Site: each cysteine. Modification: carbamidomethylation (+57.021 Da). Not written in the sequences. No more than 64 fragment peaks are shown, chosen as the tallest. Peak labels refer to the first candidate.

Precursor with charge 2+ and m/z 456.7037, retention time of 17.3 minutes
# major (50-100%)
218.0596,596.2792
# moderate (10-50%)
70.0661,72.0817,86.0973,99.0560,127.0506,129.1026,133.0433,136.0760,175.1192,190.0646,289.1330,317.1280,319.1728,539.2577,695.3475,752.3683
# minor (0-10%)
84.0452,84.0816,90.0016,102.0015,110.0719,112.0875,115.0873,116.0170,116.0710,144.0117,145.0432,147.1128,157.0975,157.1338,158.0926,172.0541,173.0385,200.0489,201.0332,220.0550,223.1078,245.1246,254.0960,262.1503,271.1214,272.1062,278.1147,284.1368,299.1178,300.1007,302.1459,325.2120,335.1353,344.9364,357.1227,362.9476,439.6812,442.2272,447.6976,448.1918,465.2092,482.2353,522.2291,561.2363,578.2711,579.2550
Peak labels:
- imm V, 72.0817
- imm R-NH3, 112.0875
- GV-CO internal, 129.1026
- a1, 133.0433
- imm Y, 136.0760
- GV internal, 157.0975
- y1-NH3, 158.0926
- y1, 175.1192
- a2, 190.0646
- b2-H2O, 200.0489
- b2, 218.0596
- y2-NH3, 245.1246
- y2, 262.1503
- GGY internal, 278.1147
- a3, 289.1330
- b3-H2O, 299.1178
- y3-NH3, 302.1459
- b3, 317.1280
- y3, 319.1728
- GGYG internal, 335.1353
- parent-H2O++, 447.6976
- parent-NH3++, 448.1918
- y4-NH3, 465.2092
- y4, 482.2353
- y5-NH3, 522.2291
- y5, 539.2577
- y6-H2O, 578.2711
- y6-NH3, 579.2550
- y6, 596.2792
- y7, 695.3475
- y8, 752.3683
Rank 1: CGVGGYGSR (high, 99%)
PTMs: only the fixed ones; Monoisotopic mass: 911.3920 Da; Mass error: +1.0 ppm; From protein: Keratin, type II cytoskeletal 5 (KRT5, P13647); Organism: Homo sapiens; Measured neutral mass: 911.393 Da

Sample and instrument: The analysed material came from Homo sapiens. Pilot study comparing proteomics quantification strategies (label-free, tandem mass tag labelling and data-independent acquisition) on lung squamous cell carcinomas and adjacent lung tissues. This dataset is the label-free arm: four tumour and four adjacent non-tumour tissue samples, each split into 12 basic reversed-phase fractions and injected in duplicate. Experimental condition: material: lung tissue; clinical group: lung squamous cell carcinoma tumor; method: label-free LC-MS/MS, Q Exactive, basic reversed-phase fractionation; fraction: bRPLC fraction 12. The fragments were produced by HCD.